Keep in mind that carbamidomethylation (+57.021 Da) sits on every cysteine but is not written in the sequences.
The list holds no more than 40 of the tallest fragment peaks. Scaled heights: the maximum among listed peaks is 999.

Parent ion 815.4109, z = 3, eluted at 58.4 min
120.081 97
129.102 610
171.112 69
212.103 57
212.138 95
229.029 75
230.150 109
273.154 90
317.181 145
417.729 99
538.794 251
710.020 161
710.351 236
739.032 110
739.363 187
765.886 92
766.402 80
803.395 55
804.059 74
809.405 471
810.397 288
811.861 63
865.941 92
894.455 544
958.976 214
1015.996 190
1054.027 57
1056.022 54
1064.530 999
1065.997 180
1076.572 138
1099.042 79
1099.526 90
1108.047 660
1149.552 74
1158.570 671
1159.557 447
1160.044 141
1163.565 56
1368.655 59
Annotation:
y7 2+	417.729
y9 +LE	1076.572
y9 2+	538.794
y14 2+	765.886
y15 2+ +S	809.405
y16 2+ +L	865.941
y17 2+ +G	894.455
y18 2+ +E	958.976
y19 2+ +N	1015.996
y20 2+ +P	1064.530
y20 3+	710.020
y21 2+ +S	1108.047
y21 3+	739.032
y22 2+ +T	1158.570
b2 +KT	230.150
b3 +S	317.181
b14	1368.655
y20-NH3 2+	1056.022
y21-H2O 2+	1099.042
y21-NH3 2+	1099.526
y22-H2O 2+	1149.552
b2-H2O	212.138
b8-NH3	810.397
GL internal	171.112
PN internal	212.103
imm(F)	120.081
y20 3+ iso1	710.351
y21 3+ iso1	739.363
Interpretation: KTSPNEGLSGNPADLERREAVFG
How sure: 99%
PTMs: none
Matched intensity: 77%
Bonds covered: 11 of 22
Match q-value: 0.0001
Observed mass: 2443.211 Da

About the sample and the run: Sample organism: Homo sapiens. Sample details: material: frontal cortex; clinical group: Alzheimer's disease. enzyme=Lys-N. Mass spectrometer: Orbitrap Eclipse. Fragmentation method: HCD.